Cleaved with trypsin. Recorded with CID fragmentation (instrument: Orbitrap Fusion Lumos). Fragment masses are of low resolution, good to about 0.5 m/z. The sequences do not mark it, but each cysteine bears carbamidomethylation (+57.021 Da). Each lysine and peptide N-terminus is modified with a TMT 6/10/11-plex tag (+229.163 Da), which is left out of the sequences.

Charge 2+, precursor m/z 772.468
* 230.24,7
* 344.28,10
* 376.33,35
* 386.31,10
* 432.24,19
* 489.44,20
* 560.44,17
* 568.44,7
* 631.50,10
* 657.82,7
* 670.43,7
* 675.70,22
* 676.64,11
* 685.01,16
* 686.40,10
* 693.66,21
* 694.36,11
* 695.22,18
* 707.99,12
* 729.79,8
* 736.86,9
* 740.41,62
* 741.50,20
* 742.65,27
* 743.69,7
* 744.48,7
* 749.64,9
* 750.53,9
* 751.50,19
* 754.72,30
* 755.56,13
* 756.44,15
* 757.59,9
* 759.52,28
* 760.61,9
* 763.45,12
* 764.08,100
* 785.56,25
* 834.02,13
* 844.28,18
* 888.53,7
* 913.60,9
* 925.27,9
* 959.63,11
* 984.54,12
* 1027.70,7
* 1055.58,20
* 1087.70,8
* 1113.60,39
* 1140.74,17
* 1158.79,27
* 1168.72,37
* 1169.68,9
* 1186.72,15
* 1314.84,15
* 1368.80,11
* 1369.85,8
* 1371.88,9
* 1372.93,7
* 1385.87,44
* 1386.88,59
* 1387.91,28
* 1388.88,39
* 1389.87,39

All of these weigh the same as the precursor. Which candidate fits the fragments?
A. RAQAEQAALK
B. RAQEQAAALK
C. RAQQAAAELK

Option A, RAQAEQAALK.

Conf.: 0.99
Ions assigned: 376.33 [y1]; 386.31 [b1]; 489.44 [y2]; 560.44 [y3]; 568.44 [b3-NH3]; 631.50 [y4]; 759.52 [y5]; 760.61 [y5 isotope]; 763.45 [parent-H2O²⁺]; 785.56 [b5]; 888.53 [y6]; 913.60 [b6]; 959.63 [y7]; 984.54 [b7]; 1027.70 [a8]; 1055.58 [b8]; 1087.70 [y8]; 1140.74 [y9-H2O or a9]; 1158.79 [y9]; 1168.72 [b9]; 1169.68 [b9 isotope]